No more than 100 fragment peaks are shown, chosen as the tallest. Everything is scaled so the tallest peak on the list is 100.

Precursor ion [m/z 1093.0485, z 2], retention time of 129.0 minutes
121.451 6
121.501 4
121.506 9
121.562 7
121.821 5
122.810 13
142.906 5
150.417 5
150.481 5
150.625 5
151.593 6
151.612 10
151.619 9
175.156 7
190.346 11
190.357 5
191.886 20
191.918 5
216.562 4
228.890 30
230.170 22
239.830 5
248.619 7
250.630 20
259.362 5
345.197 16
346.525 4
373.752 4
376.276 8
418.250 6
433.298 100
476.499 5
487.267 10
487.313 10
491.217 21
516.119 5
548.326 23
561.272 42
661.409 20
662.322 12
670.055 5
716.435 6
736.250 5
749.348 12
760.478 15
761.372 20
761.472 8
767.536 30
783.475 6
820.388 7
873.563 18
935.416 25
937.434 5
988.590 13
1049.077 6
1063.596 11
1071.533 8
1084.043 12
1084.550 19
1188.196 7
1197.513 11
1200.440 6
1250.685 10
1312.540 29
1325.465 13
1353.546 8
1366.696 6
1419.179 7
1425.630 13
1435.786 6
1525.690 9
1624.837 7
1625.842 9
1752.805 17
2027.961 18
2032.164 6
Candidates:
  (+229.16)-DTDTSADFDDIVLDGK(+229.16), probability 99%
Chemical formula: C88[13C]8H151N19[15N]2O36
Theoretical neutral mass: 2184.0840 Da
Share of listed intensity explained: 52%
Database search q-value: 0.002
Precursor neutral mass: 2184.082 Da
Specificity: one end was not made by the enzyme
Stretches of unproven order: T2-D3, F8-D9
Peak labels: 376.276 = y1+; 433.298 = y2+; 548.326 = y3+; 661.409 = y4+; 760.478 = y5+; 873.563 = y6+; 988.590 = y7+; 1250.685 = y9+; 1624.837 = y13+; 345.197 = b1+; 561.272 = b3+; 662.322 = b4+; 749.348 = b5+; 820.388 = b6+; 935.416 = b7+; 1197.513 = b9+; 1312.540 = b10+; 1425.630 = b11+; 1752.805 = b14+; 418.250 = a2+; 1084.043 = prec-H2O++; 491.217 = int FDDI; 230.170 = whole tag; 1084.550 = prec-H2O++ isotope; 1625.842 = y13+ isotope

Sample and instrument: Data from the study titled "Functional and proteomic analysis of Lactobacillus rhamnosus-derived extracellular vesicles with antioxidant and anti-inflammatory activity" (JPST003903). The sample was prepared from Lacticaseibacillus rhamnosus. Proteins were cut into peptides with trypsin. The experiment used HCD for fragmentation.